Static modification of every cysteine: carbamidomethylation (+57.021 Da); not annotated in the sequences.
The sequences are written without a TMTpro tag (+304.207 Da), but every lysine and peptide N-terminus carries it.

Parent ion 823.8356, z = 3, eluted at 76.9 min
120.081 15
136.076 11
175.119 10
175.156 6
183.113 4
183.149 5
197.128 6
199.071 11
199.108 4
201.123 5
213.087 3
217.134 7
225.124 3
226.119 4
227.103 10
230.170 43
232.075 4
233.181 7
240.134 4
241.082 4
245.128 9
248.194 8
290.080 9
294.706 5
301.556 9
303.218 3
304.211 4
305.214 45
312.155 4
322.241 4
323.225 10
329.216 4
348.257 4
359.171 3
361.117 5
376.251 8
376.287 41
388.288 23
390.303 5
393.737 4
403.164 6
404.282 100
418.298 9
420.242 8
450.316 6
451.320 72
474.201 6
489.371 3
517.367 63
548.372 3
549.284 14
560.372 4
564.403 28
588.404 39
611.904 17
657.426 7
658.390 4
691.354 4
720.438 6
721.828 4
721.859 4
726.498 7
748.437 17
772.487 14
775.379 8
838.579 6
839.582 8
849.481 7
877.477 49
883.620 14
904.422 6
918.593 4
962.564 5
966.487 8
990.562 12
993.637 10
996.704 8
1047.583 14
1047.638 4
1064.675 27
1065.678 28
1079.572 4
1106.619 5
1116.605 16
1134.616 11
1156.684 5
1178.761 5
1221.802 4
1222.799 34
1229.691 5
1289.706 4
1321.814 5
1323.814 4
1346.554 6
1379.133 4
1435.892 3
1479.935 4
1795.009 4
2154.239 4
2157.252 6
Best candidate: VIACELGSLPELKK (confidence 99%)
PTMs: only the fixed ones
Elemental formula: C93[13C]21H196N20[15N]6O30S
Calculated mass: 2468.4858 Da
Mass error: -0.3 ppm
Matched intensity: 56%
Bond coverage: 12 of 13
Protein match: Leucine--tRNA ligase, cytoplasmic (Lars1, Q5PPJ6)
Protein positions: 973-986
Species: Rattus norvegicus
Precursor neutral mass: 2468.485 Da
Order not shown by the fragments: P10-E11
Matched peaks: {"y1": 451.320, "y2": 883.620, "y3": 996.704, "y5": 1222.799, "y5++": 611.904, "y8": 1479.935, "b1": 404.282, "b2": 517.367, "b3": 588.404, "b4": 748.437, "b5": 877.477, "b6": 990.562, "b7": 1047.583, "b8": 1134.616, "b8-H2O": 1116.605, "b9-H2O": 1229.691, "a1": 376.287, "a2": 489.371, "a4": 720.438, "a5": 849.481, "a6": 962.564, "a8": 1106.619, "internal SL-H2O": 183.113, "internal PE-CO": 199.108, "internal SL": 201.123, "internal PE": 227.103, "internal AC": 232.075, "internal CE": 290.080, "internal ACE": 361.117, "internal CEL": 403.164, "internal IACE": 474.201, "internal PELK": 772.487, "whole tag": 305.214}

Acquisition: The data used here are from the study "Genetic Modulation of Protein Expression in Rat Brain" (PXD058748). Biological source: Rattus norvegicus. Sample conditions: material: whole brain. The peptides come from proteins digested with trypsin. Instrument: Orbitrap Fusion; fragmentation: HCD.